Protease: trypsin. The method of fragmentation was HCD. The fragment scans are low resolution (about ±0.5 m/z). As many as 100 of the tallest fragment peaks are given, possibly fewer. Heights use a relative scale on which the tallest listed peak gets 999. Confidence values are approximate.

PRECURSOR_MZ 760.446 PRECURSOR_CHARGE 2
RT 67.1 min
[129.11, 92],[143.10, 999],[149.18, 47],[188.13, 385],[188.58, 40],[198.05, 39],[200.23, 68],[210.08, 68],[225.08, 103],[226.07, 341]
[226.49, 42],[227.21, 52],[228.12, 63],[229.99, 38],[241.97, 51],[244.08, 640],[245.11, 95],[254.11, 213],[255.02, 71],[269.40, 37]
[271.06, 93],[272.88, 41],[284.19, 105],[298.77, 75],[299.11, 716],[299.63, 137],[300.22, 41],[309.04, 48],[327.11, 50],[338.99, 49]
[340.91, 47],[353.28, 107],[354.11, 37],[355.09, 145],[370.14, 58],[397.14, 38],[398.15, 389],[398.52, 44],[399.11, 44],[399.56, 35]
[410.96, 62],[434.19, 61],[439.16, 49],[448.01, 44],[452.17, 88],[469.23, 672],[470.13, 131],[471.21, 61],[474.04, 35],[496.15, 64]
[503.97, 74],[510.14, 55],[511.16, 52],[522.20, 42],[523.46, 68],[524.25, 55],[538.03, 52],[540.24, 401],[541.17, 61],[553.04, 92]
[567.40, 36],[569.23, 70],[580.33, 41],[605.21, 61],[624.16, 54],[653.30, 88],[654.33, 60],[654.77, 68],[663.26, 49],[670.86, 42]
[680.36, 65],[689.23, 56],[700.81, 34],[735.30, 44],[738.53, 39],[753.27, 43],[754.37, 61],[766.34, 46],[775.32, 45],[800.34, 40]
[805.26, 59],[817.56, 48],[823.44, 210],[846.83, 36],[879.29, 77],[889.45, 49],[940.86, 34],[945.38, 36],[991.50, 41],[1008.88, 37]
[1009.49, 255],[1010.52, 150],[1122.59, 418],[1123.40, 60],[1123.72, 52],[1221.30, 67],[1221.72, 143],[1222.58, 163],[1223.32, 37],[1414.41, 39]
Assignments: 244.08 [y2+]; 469.23 [y4+]; 540.24 [y5+]; 653.30 [y6+]; 766.34 [y7+]; 823.44 [y8+]; 1009.49 [y10+]; 1122.59 [y11+]; 1221.72 [y12+]; 299.11 [b2+]; 398.15 [b3+]; 754.37 [b7+]; 129.11 [y1-H2O+]; 226.07 [y2-H2O+]; 355.09 [y3-NH3+]; 452.17 [y4-NH3+]; 522.20 [y5-H2O+]; 991.50 [y10-H2O+]; 553.04 [y11-H2O++]; 680.36 [b6-NH3+]; 143.10 [a1+]; 271.06 [a2+]; 370.14 [a3+]; 470.13 [y4+ isotope]; 541.17 [y5+ isotope]; 1010.52 [y10+ isotope]; 1123.40 [y11+ isotope]
Proposed peptide: [+57.0215]-LQVLGEGLLAPQPK, probability 75%
Observed mass: 1518.877 Da